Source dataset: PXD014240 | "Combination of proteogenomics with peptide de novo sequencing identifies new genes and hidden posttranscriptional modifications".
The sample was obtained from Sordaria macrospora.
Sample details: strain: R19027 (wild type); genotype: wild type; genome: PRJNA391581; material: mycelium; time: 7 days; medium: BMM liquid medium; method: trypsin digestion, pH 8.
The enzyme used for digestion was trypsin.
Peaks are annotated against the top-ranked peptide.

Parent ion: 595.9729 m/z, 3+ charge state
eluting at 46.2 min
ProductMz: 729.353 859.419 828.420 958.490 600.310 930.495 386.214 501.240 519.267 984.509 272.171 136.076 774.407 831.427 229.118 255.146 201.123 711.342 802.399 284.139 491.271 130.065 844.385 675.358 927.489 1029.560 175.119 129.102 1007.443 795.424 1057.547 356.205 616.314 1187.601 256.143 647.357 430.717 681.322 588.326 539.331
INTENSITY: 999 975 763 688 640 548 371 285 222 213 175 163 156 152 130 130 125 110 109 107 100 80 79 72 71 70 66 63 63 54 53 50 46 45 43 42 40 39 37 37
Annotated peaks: [(175.119, "y1 +R"), (272.171, "y2 +P"), (386.214, "y3 +N"), (501.240, "y4 +D"), (600.310, "y5 +V"), (729.353, "y6 +E"), (828.420, "y7 +V"), (927.489, "y8 +V"), (984.509, "y9 +G"), (356.205, "b3 +ARQ"), (519.267, "b4 +Y"), (616.314, "b5 +P"), (802.399, "b6 +W"), (859.419, "b7 +G"), (958.490, "b8 +V"), (1057.547, "b9 +V"), (255.146, "y2-NH3"), (711.342, "y6-H2O"), (491.271, "a4"), (588.326, "a5"), (774.407, "a6"), (831.427, "a7"), (930.495, "a8"), (1029.560, "a9"), (201.123, "VE-CO internal"), (229.118, "VE internal"), (256.143, "PW-CO internal"), (284.139, "PW internal"), (136.076, "immonium Y")]
Rank 1: ARQYPWGVVEVDNPR, probability 99%
Mods: none; Elemental formula: C80H120N24O23; Monoisotopic mass: 1784.8958 Da; Bond coverage: 12 of 14; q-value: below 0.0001; Taxon: Sordaria macrospora